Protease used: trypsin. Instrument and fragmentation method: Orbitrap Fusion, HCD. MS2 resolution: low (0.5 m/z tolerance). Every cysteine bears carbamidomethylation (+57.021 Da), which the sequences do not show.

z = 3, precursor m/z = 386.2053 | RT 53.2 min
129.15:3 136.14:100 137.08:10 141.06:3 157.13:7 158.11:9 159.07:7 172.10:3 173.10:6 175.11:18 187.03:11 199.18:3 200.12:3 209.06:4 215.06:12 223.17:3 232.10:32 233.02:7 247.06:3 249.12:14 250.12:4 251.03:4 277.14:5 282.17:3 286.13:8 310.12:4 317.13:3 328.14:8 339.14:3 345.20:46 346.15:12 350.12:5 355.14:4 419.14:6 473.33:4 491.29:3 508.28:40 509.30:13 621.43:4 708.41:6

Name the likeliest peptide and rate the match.
VGEYSLYIGR, 99%

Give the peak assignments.
129.15 → a2+
136.14 → Y immonium
158.11 → y1-NH3+
173.10 → y3++
175.11 → y1+
215.06 → y2-NH3+
232.10 → y2+
286.13 → b3+
328.14 → y3-NH3+
345.20 → y3+
491.29 → y4-NH3+
508.28 → y4+
509.30 → y4+ M+1
621.43 → y5+
708.41 → y6+

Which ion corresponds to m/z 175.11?
The peak at m/z 175.11 comes from y1+, that is, the last residue (R), charge 1+.

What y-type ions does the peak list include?
y1, y2, y3, y4, y5 and y6.